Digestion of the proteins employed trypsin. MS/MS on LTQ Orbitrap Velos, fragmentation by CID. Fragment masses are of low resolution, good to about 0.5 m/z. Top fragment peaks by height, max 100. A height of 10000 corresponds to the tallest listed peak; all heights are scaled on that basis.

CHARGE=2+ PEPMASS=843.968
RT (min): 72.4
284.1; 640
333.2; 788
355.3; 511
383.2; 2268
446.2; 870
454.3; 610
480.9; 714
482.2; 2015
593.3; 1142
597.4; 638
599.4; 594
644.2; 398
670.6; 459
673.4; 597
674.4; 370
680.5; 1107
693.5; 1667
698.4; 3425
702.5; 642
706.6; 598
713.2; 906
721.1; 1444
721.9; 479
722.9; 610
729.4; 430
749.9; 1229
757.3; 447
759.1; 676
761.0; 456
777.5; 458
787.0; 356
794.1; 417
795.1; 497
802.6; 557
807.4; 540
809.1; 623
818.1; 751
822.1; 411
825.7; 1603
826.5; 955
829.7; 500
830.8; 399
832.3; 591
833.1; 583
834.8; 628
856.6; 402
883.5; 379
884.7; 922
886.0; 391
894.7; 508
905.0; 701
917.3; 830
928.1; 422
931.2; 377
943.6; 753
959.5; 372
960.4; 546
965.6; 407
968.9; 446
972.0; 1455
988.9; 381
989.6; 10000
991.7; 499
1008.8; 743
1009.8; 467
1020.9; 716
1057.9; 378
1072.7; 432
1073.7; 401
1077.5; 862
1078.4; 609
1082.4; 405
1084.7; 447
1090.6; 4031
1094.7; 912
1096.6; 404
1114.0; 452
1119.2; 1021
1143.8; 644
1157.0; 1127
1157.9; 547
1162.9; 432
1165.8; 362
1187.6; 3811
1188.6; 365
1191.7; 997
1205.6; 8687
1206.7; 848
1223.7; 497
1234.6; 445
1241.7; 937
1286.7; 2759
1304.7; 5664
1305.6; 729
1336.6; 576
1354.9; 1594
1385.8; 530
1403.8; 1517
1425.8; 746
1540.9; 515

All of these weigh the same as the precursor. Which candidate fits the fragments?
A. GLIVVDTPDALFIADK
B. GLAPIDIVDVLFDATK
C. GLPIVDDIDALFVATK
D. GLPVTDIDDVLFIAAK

Candidate A.

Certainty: confident
Peak annotations:
y3 333.2
a4 355.3
b4 383.2
y4 446.2
a5 454.3
b5 482.2
y5 593.3
b6 597.4
b7-H2O 680.5
y13-H2O++ 693.5
b7 698.4
y14-H2O++ 749.9
y9 989.6
y10 1090.6
b11 1094.7
y11-H2O 1187.6
y11 1205.6
y11 isotope 1206.7
b12-H2O 1223.7
b12 1241.7
y12-H2O 1286.7
y12 1304.7
y12 isotope 1305.6
b13 1354.9
y13-H2O 1385.8
y13 1403.8
b14 1425.8
b15 1540.9